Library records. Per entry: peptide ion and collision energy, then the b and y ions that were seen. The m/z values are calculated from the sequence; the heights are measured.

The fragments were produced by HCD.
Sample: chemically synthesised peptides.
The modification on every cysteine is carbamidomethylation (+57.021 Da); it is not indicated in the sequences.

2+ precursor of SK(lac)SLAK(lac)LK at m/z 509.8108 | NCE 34
147.113	12	y1
260.197	16	y2
288.155	33	b2
375.187	15	b3
460.313	19	y3
466.295	6	y7^2
531.350	24	y4
559.309	1	b5
644.434	22	y5
731.466	100	y6
931.582	1	y7

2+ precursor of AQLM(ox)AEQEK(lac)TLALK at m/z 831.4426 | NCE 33
147.113	28	y1
200.103	100	b2
260.197	22	y2
313.187	43	b3
331.234	31	y3
444.318	18	y4
460.222	11	b4
531.260	4	b5
545.366	24	y5
660.302	5	b6
731.895	6	y12^2
745.482	17	y6
874.524	22	y7
1002.583	29	y8
1131.626	36	y9
1202.663	84	y10
1349.698	28	y11
1462.782	18	y12

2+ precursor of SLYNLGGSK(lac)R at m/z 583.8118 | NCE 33
175.119	28	y1
201.123	24	b2
364.187	8	b3
375.235	5	y2
478.230	7	b4
519.289	16	y4
576.310	100	y5
689.394	36	y6
803.437	43	y7
966.500	35	y8

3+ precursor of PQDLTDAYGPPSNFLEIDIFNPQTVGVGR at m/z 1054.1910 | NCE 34
175.119	95	y1
226.119	41	b2
232.140	24	y2
341.146	37	b3
388.230	34	y4
454.230	21	b4
487.299	18	y5
588.346	15	y6
670.304	22	b6
708.386	10	y13^2
741.341	9	b7
813.458	100	y8
904.405	13	b8
927.501	33	y9
961.426	9	b9
1074.569	64	y10
1187.653	13	y11
1302.680	27	y12
1544.807	12	y14

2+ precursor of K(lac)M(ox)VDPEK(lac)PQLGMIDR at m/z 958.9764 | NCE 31
175.119	54	y1
290.146	16	y2
348.159	66	b2
403.230	5	y3
447.227	30	b3
534.270	12	y4
562.254	52	b4
565.305	2	y9^2
591.292	28	y5
607.292	1	b9^2
678.353	8	y11^2
704.376	8	y6
757.865	1	b12^2
785.401	3	y13^2
788.349	9	b6
832.435	5	y7
858.918	1	y14^2
929.487	100	y8
988.466	12	b7
1129.603	22	y9
1258.646	6	y10
1326.661	1	b10
1355.699	92	y11
1383.682	1	b11
1470.726	17	y12
1514.723	1	b12
1569.794	16	y13

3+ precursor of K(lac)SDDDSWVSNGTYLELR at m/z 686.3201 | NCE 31
175.119	79	y1
288.203	29	y2
403.182	11	b3
417.246	27	y3
426.235	7	y7^2
453.677	10	b7^2
530.330	25	y4
632.260	1	b11^2
633.236	11	b5
669.346	12	y11^2
693.393	40	y5
720.268	11	b6
794.441	30	y6
851.462	42	y7
906.348	23	b7
965.505	57	y8
1052.537	100	y9
1092.448	1	b9
1424.717	1	y12

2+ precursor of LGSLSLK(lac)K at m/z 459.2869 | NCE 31
147.113	51	y1
171.113	3	b2
258.145	37	b3
274.176	4	y4^2
330.718	4	y5^2
347.229	47	y2
371.229	5	b4
458.261	32	b5
547.345	1	y4
571.345	10	b6
660.429	100	y5
771.461	5	b7

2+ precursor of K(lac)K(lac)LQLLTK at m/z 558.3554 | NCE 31
147.113	86	y1
248.160	81	y2
361.245	35	y3
378.237	2	b5^2
401.239	45	b2
458.297	15	y7^2
474.329	24	y4
514.324	45	b3
602.387	21	y5
642.382	10	b4
715.471	100	y6
755.466	27	b5
868.550	11	b6
915.587	22	y7

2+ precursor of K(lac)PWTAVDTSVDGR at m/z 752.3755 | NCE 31
175.119	100	y1
232.140	59	y2
298.176	32	b2
347.167	12	y3
375.175	4	y7^2
484.255	69	b3
585.303	24	b4
603.791	6	y11^2
634.315	31	y6
652.318	31	y12^2
749.342	19	y7
755.409	13	b6
848.411	66	y8
870.436	8	b7
919.448	48	y9
1020.496	68	y10
1157.584	2	b10
1206.575	52	y11
1272.611	2	b11
1303.628	21	y12

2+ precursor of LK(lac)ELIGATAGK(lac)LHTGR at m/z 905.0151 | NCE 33
175.119	20	y1
232.140	3	y2
314.207	35	b2
333.188	6	y3
443.250	58	b3
470.247	8	y4
556.334	22	b4
583.331	7	y5
840.469	11	y7
911.506	10	y8
1012.553	24	y9
1083.591	15	y10
1140.612	100	y11
1253.696	32	y12
1366.780	15	y13
1495.823	24	y14

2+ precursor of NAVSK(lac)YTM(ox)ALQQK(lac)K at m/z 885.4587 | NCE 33
147.113	27	y1
186.087	100	b2
285.156	91	b3
347.229	54	y2
372.188	21	b4
475.287	34	y3
603.346	44	y4
716.430	42	y5
787.467	40	y6
792.919	18	y12^2
934.503	22	y7
1035.550	76	y8
1198.614	66	y9
1398.730	14	y10
1485.762	71	y11
1584.830	18	y12